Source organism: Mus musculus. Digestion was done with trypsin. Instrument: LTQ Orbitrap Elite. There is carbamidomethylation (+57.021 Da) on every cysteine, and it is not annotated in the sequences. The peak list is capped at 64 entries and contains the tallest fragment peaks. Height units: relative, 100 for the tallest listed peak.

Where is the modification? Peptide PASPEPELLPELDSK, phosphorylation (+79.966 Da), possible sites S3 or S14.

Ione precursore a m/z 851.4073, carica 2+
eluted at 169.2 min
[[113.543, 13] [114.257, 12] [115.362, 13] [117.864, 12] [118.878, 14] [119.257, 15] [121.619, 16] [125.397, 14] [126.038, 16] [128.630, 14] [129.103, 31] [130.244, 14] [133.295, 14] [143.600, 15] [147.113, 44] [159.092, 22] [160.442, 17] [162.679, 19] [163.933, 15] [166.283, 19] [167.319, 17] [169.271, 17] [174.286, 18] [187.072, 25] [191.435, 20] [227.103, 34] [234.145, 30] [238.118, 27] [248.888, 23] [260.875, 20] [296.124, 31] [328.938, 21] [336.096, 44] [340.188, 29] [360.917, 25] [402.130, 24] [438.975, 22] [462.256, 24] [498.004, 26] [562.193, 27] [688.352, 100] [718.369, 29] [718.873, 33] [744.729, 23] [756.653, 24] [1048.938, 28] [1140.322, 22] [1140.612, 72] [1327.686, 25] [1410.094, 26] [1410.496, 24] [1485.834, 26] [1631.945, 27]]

Localized to S3: PAS(ph)PEPELLPELDSK. When tested against b3 at 336.096, y6 at 688.352 and y10 at 1140.612, the placement at S3 holds and the placement at S14 does not.

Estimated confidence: confident, 99%
Assigned peaks:
688.352	y6
1140.612	y10
147.113	y1
336.096	b3
718.873	y13-H3PO4^2+ isotope
129.103	y1-H2O
234.145	y2
340.188	int. PEL
718.369	y13-H3PO4^2+
238.118	b3-H3PO4
562.193	b5
462.256	y4